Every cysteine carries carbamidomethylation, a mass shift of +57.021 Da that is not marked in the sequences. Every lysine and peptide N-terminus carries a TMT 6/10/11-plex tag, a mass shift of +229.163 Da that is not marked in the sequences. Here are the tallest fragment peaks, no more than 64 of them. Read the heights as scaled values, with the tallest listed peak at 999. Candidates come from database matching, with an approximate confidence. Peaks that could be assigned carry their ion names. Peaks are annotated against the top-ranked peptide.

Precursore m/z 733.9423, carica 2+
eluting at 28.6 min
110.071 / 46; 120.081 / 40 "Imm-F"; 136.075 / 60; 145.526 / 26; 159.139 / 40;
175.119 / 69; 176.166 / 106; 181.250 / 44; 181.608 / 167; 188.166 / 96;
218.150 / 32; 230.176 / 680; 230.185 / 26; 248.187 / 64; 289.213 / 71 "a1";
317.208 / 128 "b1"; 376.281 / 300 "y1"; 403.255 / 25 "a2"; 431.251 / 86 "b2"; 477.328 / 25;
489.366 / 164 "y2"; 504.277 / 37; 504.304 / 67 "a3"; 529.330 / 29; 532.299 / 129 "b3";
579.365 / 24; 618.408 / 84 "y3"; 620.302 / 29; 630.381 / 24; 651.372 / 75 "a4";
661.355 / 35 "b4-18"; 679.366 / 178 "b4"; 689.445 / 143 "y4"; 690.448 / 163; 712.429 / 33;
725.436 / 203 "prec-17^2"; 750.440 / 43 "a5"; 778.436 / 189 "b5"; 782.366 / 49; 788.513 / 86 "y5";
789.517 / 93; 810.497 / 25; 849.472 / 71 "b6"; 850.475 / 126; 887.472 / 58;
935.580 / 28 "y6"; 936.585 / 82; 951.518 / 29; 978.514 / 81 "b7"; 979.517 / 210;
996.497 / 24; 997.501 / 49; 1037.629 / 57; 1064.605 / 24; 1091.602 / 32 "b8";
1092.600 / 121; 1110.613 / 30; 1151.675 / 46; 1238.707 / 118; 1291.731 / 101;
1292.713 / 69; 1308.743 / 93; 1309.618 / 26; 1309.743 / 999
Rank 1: SNTFVAELK
Est. probability: 0.99
PTMs: only the fixed ones | Monoisotopic mass: 1465.8546 Da | Explained intensity: 35% | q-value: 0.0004 | Species: Escherichia coli | Observed mass: 1465.870 Da | Stretches of unproven order: none

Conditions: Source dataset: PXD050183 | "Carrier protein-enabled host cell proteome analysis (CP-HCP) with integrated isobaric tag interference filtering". The origin of the sample is Escherichia coli. Sample conditions: strain: DH5-alpha; material: cell lysate digest; medium: LB broth. Protein cleavage by trypsin. Run on Orbitrap Fusion, fragmented with HCD.